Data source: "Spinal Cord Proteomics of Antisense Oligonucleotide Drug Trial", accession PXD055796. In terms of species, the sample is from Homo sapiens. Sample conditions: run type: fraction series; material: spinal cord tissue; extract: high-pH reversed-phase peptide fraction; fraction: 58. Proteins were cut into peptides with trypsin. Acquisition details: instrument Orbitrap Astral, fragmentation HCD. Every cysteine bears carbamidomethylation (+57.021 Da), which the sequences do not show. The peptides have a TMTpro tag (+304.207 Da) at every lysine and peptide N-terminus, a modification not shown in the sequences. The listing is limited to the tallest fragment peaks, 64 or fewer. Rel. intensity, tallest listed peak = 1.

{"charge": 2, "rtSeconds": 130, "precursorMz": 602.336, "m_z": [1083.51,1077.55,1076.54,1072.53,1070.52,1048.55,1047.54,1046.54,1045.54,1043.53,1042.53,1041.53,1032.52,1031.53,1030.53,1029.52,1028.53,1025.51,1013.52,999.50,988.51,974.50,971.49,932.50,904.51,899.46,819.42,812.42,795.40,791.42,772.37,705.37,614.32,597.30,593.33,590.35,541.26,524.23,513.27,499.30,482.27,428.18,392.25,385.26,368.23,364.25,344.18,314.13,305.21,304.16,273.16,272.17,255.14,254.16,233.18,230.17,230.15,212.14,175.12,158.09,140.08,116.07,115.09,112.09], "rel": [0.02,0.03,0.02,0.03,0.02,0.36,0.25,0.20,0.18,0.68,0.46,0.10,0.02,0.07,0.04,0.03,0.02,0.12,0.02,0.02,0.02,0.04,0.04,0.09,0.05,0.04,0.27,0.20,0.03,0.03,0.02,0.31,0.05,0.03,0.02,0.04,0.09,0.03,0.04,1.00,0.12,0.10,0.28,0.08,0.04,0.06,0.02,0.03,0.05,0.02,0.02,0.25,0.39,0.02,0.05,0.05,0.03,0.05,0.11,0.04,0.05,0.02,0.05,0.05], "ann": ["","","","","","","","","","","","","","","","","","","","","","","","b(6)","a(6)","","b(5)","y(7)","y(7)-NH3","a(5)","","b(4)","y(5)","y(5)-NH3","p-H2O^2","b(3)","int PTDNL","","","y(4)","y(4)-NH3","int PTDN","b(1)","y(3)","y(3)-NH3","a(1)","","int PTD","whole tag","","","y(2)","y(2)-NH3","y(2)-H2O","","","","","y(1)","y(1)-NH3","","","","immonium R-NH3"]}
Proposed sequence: SPTDNLPR - 99%
Formula: C45[13C]7H87N13[15N]2O17
Calculated monoisotopic mass: 1202.6580 Da
Intensity explained: 54%
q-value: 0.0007
From protein: 2',3'-cyclic-nucleotide 3'-phosphodiesterase (CNP, P09543)
Position in protein: 318-325
Observed mass: 1202.657 Da
Residues whose order the peaks leave open: P2-T3